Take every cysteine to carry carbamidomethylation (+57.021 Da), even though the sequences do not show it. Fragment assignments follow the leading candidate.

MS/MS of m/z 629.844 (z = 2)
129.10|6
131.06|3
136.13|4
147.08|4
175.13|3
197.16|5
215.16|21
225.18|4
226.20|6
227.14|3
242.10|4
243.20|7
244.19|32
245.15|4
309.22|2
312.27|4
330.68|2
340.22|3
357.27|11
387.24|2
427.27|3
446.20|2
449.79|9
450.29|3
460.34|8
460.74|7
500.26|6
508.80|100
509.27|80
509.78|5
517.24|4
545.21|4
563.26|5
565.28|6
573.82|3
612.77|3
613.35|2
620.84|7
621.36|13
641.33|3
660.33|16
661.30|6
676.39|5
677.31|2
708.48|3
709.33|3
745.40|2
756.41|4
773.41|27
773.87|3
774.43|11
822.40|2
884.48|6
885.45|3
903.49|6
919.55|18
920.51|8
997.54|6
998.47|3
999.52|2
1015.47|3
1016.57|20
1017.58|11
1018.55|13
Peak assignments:
129.10,y1-H2O
147.08,y1
215.16,a2
225.18,b2-H2O
243.20,b2
244.19,y2
312.27,a3
357.27,y3
508.80,y9++
660.33,a6
708.48,y6
822.40,y7
884.48,b8-H2O
919.55,y8
920.51,y8 isotope
997.54,b9-H2O
1015.47,b9
1016.57,y9
1017.58,y9 isotope
Peptide: ELPPNHVDIPK [high]
Modified residues: none; Chemical formula: C57H91N15O17; Calculated monoisotopic mass: 1257.6717 Da; Explained intensity: 48%; Bond coverage: 7 of 10; From protein: Blue (Type 1) copper domain protein (Nmar_0815, A9A5K0); Location: 432-442; Neutral mass: 1257.673 Da; Residues the ladder does not order: E1-L2, H6-D8

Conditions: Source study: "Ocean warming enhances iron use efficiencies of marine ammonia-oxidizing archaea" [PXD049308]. Organism of origin: Nitrosopumilus maritimus SCM1. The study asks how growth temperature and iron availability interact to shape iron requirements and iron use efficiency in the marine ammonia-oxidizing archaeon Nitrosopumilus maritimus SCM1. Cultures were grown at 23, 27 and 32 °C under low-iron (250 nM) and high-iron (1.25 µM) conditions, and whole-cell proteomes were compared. Protease: trypsin. Acquired on Orbitrap Fusion. The fragment scans are low resolution (about ±0.5 m/z).